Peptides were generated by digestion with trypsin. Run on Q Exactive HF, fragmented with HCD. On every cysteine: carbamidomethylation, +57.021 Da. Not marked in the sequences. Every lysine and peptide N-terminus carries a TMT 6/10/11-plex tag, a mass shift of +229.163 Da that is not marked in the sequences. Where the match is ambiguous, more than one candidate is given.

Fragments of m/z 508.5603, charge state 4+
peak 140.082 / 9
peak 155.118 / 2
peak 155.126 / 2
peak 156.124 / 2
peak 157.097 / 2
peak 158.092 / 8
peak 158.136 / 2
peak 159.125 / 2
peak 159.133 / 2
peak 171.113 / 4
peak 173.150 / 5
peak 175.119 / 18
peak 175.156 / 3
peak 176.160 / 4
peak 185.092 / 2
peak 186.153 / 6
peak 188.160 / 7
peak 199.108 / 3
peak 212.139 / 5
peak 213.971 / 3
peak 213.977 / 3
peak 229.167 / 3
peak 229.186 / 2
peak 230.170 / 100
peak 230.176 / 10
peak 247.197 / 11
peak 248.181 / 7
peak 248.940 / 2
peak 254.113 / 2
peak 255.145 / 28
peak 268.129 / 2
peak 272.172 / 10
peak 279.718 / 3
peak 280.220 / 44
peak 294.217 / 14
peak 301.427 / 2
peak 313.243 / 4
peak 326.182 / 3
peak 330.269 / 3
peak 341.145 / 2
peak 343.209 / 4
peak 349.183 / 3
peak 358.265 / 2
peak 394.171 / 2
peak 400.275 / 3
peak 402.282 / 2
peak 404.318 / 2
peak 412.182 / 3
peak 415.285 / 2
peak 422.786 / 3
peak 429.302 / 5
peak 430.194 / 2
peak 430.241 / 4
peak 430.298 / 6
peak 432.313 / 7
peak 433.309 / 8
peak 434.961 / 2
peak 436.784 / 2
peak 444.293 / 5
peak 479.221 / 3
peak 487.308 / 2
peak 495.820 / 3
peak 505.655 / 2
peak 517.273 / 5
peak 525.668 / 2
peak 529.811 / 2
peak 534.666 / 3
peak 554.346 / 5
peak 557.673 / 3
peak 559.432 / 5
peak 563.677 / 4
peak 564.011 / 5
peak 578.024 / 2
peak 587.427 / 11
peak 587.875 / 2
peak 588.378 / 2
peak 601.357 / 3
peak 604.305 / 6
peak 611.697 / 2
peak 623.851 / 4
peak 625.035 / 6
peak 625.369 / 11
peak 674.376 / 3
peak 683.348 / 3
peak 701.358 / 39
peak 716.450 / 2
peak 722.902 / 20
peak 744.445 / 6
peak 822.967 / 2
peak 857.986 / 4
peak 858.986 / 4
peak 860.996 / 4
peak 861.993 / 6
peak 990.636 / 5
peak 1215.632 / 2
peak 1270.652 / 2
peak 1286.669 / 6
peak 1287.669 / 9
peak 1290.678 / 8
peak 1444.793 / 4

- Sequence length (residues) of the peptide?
  It contains 13 residues.

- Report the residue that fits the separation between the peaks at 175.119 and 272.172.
  The difference is 97.053, which corresponds to proline (P), residue mass 97.053.

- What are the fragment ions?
  y1 at 175.119, y2 at 272.172, y3 at 343.209, y4 at 430.241, y5 at 517.273, y6 at 604.305, y7 at 701.358, y8++ at 529.811, y10++ at 623.851, y11++ at 674.376, y12 at 1444.793, y12++ at 722.902, b1 at 587.427, b1++ at 294.217, b4++ at 436.784, b5++ at 487.308, b6+++ at 444.293, b8+++ at 505.655, b9+++ at 534.666, b10+++ at 563.677, y1-NH3 at 158.092, y2-NH3 at 255.145, y3-NH3 at 326.182, y7-H2O at 683.348, a1 at 559.432, int. PSSSA at 430.194, int. PTSTK at 744.445, intact tag at 230.170, b10+++ 13C at 564.011

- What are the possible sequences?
  KPTSTKPSSSAPR
Match probability: 99%
Not ruled out: none

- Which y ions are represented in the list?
  y1, y2, y3, y4, y5, y6, y7, y8, y10, y11 and y12.

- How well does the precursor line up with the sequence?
  The error is +1.4 ppm, given a calculated m/z of 508.5596.

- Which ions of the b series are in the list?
  b1, b4, b5, b6, b8, b9 and b10.

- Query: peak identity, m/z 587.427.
  The signal at m/z 587.427 is annotated b1: the first residue (K), charge 1+.